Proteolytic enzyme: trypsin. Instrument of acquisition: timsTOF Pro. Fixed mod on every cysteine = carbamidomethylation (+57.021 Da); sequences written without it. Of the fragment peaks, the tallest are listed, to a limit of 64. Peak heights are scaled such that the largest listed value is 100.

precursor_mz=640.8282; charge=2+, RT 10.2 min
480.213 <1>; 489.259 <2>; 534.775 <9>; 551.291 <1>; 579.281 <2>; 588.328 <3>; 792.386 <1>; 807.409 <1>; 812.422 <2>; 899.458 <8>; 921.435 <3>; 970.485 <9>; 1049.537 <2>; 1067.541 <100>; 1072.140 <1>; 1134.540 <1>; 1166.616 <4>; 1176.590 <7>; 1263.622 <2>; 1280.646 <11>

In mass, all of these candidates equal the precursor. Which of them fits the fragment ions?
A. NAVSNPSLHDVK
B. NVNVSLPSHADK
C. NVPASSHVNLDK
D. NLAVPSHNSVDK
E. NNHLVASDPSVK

Selected: C, NVPASSHVNLDK.

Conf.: almost certain, 99%
Assigned peaks: {"489.259": "y4+", "588.328": "y5+", "812.422": "y7+", "899.458": "y8+", "970.485": "y9+", "1067.541": "y10+", "1166.616": "y11+", "792.386": "b8+", "1134.540": "b11+", "1049.537": "y10-H2O+", "1280.646": "precursor+", "480.213": "int. PASSH", "579.281": "int. PASSHV"}